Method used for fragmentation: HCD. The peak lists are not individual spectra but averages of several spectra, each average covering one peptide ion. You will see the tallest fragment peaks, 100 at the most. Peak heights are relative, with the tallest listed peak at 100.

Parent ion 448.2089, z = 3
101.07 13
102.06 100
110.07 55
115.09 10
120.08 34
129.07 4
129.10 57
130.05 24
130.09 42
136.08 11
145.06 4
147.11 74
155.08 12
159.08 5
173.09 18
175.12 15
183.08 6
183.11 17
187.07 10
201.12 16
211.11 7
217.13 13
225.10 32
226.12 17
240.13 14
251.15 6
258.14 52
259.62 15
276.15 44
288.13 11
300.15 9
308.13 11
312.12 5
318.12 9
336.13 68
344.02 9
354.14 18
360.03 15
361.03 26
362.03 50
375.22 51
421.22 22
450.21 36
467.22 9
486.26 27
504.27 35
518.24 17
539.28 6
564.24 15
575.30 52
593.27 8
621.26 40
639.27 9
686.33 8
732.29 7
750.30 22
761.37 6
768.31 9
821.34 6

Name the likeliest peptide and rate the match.
ESHLN[+0.9840]GEAEVEK - 99%

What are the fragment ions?
102.06 a1, 110.07 imm(H), 129.10 y1-H2O, 130.09 y1-NH3, 147.11 y1, 159.08 int. GE-CO, 187.07 int. GE, 225.10 int. SH, 251.15 int. HL, 258.14 y2-H2O, 276.15 y2, 300.15 int. AEV, 336.13 b3-H2O, 354.14 b3, 375.22 y3, 467.22 b4, 486.26 y4-H2O, 504.27 y4, 564.24 b5-H2O, 575.30 y5, 621.26 b6-H2O, 639.27 b6, 686.33 y6-H2O, 750.30 b7-H2O, 761.37 y7, 768.31 b7, 821.34 b8-H2O

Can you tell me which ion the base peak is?
The signal at m/z 102.06 is annotated a1: the first residue (E), charge 1+, minus CO.

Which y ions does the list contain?
y1, y2, y3, y4, y5 and y7.

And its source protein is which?
Cell division protein FtsA (ftsA, P0ABH0), residues 388 to 399.

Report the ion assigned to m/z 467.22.
Peak m/z 467.22 -> b4: the first 4 residues (ESHL), charge 1+.